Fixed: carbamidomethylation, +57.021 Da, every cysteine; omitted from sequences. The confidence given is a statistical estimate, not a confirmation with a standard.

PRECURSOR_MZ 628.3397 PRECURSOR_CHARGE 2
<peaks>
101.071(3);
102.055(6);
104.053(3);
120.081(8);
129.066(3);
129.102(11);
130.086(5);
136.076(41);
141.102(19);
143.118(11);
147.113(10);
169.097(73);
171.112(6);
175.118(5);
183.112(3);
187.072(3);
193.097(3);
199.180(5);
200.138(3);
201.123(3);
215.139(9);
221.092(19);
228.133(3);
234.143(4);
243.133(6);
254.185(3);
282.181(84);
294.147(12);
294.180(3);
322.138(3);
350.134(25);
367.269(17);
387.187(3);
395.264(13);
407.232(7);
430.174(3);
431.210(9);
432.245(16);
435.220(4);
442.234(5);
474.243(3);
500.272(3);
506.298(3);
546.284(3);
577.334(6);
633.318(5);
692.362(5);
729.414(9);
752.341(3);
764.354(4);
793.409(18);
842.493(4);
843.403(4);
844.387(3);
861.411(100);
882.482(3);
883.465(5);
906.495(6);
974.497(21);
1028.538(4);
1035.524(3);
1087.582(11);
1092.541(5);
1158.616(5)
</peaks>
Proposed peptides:
1. PAILPMSNPTSK 99%
PTMs: none
Chemical formula: C55H94N14O17S
Cleavages seen: 10 of 11
Protein match: Malic enzyme (AXG93_473s1040, A0A176W3M0)
Position in protein: 457-468
Taxon: Marchantia polymorpha
Residues whose order the peaks leave open: P9-T10
Annotation: 147.113 y1, 234.143 y2, 432.245 y4, 546.284 y5, 633.318 y6, 764.354 y7, 861.411 y8, 431.210 y8 2+, 974.497 y9, 1087.582 y10, 1158.616 y11, 169.097 b2, 282.181 b3, 395.264 b4, 129.102 y1-H2O, 130.086 y1-NH3, 843.403 y8-H2O, 844.387 y8-NH3, 1092.541 b11-NH3, 141.102 a2, 254.185 a3, 367.269 a4, 430.174 int(PMSN), 104.053 Imm-M

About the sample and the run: Source organism: Marchantia polymorpha. Protein digestion was performed with trypsin. Fragmentation by HCD; spectra measured on Q Exactive Plus.